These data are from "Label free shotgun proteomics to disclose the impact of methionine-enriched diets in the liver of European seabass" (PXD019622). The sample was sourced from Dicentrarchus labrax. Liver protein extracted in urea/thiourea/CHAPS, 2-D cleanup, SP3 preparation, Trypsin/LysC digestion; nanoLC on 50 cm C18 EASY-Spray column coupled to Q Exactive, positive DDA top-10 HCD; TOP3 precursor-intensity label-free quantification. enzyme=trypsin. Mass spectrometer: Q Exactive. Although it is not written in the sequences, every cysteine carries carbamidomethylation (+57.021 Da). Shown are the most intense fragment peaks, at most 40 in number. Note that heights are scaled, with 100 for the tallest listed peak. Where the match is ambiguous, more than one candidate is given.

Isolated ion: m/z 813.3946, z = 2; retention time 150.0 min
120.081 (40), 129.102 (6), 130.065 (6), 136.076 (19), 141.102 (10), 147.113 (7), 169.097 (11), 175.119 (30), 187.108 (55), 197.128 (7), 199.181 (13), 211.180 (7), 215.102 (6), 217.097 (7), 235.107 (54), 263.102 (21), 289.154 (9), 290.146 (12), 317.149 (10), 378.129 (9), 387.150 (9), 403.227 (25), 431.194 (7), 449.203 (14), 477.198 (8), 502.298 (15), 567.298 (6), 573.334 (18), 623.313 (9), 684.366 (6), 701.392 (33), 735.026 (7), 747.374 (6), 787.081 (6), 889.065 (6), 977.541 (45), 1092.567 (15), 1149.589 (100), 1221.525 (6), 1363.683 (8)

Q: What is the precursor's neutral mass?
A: That works out to 1624.775 Da: (m/z − 1.00728) × 2.

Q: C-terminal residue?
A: Arginine (R).

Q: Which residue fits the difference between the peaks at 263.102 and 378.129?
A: gap=115.027; residue=asparagine (N) with deamidation; residue mass=115.027

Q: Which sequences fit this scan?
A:
1. DFN[+0.9840]VGDYIQAVLDR	0.99

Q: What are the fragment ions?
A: 175.119 (y1) | 290.146 (y2) | 403.227 (y3) | 502.298 (y4) | 573.334 (y5) | 701.392 (y6) | 977.541 (y8) | 1092.567 (y9) | 1149.589 (y10) | 1363.683 (y12) | 263.102 (b2) | 378.129 (b3) | 477.198 (b4) | 684.366 (y6-NH3) | 235.107 (a2) | 449.203 (a4) | 187.108 (internal N[+0.9840]V-CO) | 215.102 (internal N[+0.9840]V) | 387.150 (internal N[+0.9840]VGD) | 120.081 (imm F) | 136.076 (imm Y)

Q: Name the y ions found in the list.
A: y1, y2, y3, y4, y5, y6, y8, y9, y10 and y12.

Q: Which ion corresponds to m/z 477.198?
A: The peak at m/z 477.198 is assigned to b4, which represents the first 4 residues (DFNV), charge 1+.

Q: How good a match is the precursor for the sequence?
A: theoretical_mz=813.3939; error=+0.8 ppm.